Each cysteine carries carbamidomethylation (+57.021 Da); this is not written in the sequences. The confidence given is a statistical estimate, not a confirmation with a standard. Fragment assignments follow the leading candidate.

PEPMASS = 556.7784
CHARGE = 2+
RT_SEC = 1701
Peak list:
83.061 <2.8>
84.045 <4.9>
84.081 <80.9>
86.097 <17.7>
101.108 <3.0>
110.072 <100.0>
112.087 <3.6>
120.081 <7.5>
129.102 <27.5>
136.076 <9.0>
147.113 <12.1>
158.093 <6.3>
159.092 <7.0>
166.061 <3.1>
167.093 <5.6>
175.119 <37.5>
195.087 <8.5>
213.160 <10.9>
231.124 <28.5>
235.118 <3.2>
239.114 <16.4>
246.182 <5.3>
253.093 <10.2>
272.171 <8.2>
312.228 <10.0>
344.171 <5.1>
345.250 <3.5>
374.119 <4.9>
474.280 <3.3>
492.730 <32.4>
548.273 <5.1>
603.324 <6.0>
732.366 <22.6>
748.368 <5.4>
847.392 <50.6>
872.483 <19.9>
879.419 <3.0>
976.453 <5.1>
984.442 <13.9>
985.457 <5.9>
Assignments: y1 at 175.119, y3 at 474.280, y4 at 603.324, y5 at 732.366, y6 at 847.392, y7 at 984.442, y7²⁺ at 492.730, y1-NH3 at 158.093, y2-NH3 at 344.171, a1 at 101.108, internal HD at 253.093, internal DEE at 374.119, immonium E-H2O at 84.045, immonium K-NH3 at 84.081, immonium L/I at 86.097, immonium H at 110.072, immonium R-NH3 at 112.087, immonium W at 159.092
Sequences that fit:
* KHDEELWR (prob. 99%)
Modifications: none; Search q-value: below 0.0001; Precursor neutral mass: 1111.542 Da; Stretches of unproven order: L6-W7

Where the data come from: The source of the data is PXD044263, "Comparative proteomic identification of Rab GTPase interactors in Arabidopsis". Source species: Arabidopsis thaliana. Enzyme: trypsin. Measurements were performed with Q Exactive as the instrument.